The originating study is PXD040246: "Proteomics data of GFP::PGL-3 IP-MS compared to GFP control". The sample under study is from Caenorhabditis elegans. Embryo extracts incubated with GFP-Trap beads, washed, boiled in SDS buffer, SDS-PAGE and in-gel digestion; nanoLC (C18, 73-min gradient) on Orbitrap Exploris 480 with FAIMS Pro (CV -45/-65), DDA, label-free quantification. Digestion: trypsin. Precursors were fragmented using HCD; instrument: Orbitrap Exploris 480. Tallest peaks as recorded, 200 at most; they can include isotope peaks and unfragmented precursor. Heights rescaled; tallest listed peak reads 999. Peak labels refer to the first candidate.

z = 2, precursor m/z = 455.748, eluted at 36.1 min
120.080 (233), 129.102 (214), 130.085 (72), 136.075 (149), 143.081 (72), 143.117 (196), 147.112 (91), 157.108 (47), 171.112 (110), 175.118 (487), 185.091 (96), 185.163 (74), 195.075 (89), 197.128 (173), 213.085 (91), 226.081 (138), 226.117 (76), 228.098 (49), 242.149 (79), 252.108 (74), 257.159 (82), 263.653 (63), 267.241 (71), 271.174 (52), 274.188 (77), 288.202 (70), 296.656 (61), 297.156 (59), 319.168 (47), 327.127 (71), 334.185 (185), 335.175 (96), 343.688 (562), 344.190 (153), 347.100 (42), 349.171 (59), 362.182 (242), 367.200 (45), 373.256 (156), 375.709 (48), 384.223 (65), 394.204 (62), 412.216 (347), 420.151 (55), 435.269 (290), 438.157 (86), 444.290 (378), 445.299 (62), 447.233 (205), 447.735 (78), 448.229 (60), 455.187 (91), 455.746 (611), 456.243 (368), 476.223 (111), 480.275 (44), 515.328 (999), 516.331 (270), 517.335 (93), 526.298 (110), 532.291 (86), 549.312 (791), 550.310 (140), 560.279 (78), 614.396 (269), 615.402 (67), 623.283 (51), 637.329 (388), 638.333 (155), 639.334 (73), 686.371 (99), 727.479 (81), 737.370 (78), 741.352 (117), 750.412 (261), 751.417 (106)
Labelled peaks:
175.118 y1 +R
288.202 y2 +I
435.269 y3 +F
549.312 y4 +N
686.371 y5 +H
343.688 y5²⁺
362.182 b3 +(-17.03)-QLH
476.223 b4 +N
157.108 y1-H2O
271.174 y2-NH3
532.291 y4-NH3
335.175 y5-NH3²⁺
197.128 a2
334.185 a3
448.229 a4
447.233 precursor-NH3²⁺
455.746 precursor²⁺
120.080 F immonium
344.190 y5²⁺ iso1
447.735 precursor-NH3²⁺ iso1
Assignment: (-17.03)-QLHNFIR (99%)
Formula: C42H63N13O10
Monoisotopic mass: 909.4821 Da
Explained intensity: 38%
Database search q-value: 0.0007
Protein's organism: Caenorhabditis elegans
Order not shown by the fragments: Q1-L2